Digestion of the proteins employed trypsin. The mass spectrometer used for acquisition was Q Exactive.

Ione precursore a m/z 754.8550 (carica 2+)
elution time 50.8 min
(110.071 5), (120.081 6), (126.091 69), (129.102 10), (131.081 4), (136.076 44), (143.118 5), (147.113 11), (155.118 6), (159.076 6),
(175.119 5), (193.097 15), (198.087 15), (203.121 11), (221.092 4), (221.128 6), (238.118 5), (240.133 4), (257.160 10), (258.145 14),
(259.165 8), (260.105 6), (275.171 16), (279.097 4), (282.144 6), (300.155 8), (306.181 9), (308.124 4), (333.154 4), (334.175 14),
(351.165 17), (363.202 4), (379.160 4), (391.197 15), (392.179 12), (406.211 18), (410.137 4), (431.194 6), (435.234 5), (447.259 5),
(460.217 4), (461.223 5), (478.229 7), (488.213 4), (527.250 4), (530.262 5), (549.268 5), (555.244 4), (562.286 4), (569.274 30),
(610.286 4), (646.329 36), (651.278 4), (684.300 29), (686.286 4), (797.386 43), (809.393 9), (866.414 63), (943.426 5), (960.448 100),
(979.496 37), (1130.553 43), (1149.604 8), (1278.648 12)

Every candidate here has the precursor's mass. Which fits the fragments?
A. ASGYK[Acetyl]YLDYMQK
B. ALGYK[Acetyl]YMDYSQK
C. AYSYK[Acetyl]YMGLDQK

Select A (ASGYK[Acetyl]YLDYMQK). In terms of matched b and y ions, the counts are 11 for A, 2 for B and 2 for C.

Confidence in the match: very strong, 99%
Explained peaks:
mz,ion
126.091,immonium K(ac)-NH3
129.102,y1-H2O+
131.081,a2+
136.076,immonium Y
143.118,immonium K(ac)
147.113,y1+
159.076,b2+
193.097,internal GY-CO
198.087,b3-H2O+
221.092,internal GY
257.160,y2-H2O+
258.145,y2-NH3+
260.105,internal MQ
275.171,y2+
279.097,internal DY
306.181,internal YK[Acetyl]-CO
308.124,internal SGY
334.175,internal YK[Acetyl]
351.165,a4+
379.160,b4+
391.197,internal GYK[Acetyl]
392.179,internal YLD
406.211,y3+
410.137,internal DYM
447.259,internal K[Acetyl]YL
478.229,internal SGYK[Acetyl]
549.268,b5+
555.244,internal YLDY
562.286,internal K[Acetyl]YLD
569.274,y4+
684.300,y5+
797.386,y6+
943.426,y7-NH3+
960.448,y7+
1130.553,y8+